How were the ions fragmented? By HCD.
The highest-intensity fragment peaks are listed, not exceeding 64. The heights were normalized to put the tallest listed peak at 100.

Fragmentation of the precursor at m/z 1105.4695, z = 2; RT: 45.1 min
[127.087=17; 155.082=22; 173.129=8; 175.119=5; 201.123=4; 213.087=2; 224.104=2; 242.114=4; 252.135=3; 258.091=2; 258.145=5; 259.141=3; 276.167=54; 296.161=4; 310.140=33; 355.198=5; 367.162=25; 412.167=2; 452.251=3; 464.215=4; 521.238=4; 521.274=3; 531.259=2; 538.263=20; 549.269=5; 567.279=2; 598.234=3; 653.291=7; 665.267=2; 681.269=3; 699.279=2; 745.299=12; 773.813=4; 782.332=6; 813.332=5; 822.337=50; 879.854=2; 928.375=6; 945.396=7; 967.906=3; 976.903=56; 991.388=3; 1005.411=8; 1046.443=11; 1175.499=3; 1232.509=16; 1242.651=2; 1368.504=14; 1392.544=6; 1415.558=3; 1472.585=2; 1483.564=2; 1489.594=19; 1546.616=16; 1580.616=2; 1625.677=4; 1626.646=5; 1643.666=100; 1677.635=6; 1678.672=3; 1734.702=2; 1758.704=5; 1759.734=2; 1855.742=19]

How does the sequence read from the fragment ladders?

At charge 2+, a precursor m/z of 1105.4695 gives a neutral mass of 2208.924 Da.

The y-ion series, read from the C-terminus, with a start of 19.018 (water plus a proton):
y1 175.119: +156.101 = R
y2 276.167: +101.048 = T
y4 538.263: +262.096 = possibly D + F, or M + M
y5 653.291: +115.028 = D
y6 782.332: +129.041 = E
y7 945.396: +163.064 = Y
y8 1046.443: +101.047 = T
y? 1232.509: +186.066 = possibly W, or A + D, or E + G
y? 1392.544: +160.035 = C(+57.02)
y? 1489.594: +97.050 = P
y? 1546.616: +57.022 = G
y? 1643.666: +97.050 = P
y? 1758.704: +115.038 = D
y? 1855.742: +97.038 = P
Last y ion to whole peptide (MH+): 354.19 = a stretch of undetermined residues

b series, read from the N-terminus, beginning at a proton (1.007):
b2 201.123: +200.116 = possibly L/I + S, or T + V
b3 258.145: +57.022 = G
b4 355.198: +97.053 = P
b5 452.251: +97.053 = P
b6 567.279: +115.028 = D

Sequence with mass gaps: {200.116}GPPDPGPC(cam){186.066}TYED{262.096}TR.

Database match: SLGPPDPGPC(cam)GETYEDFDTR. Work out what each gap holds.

SL accounts for the 200.116 gap (calc. 200.116).
GE accounts for the 186.066 gap (calc. 186.064).
FD accounts for the 262.096 gap (calc. 262.095).
Its calculated mass is 2208.927 Da, and the precursor gives 2208.924.

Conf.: 0.99
What each peak is: 1643.666 [y14] | 976.903 [y17(2+)] | 276.167 [y2] | 822.337 [y14(2+)] | 310.140 [PPD internal] | 367.162 [GPPD internal] | 155.082 [GP internal] | 538.263 [y4] | 1489.594 [y12] | 1855.742 [y16] | 127.087 [GP-CO internal] | 1546.616 [y13] | 1232.509 [y10] | 745.299 [y12(2+)] | 1046.443 [y8] | 173.129 [a2] | 1005.411 [y18(2+)] | 653.291 [y5] | 945.396 [y7] | 928.375 [y16(2+)] | 782.332 [y6] | 1392.544 [y11] | 549.269 [b6-H2O] | 258.145 [b3] | 813.332 [y14-H2O(2+)] | 355.198 [b4] | 1758.704 [y15] | 1626.646 [y14-NH3] | 175.119 [y1] | 521.238 [y4-NH3] | 464.215 [PPDPG internal] | 773.813 [y13(2+)] | 201.123 [b2] | 598.234 [PGPC(cam)GE internal] | 967.906 [y17-H2O(2+)] | 252.135 [GPP internal] | 452.251 [b5] | 259.141 [y2-NH3] | 412.167 [PGPC(cam) internal] | 213.087 [PD internal] | 879.854 [y15(2+)] | 258.091 [PC(cam) internal] | 567.279 [b6]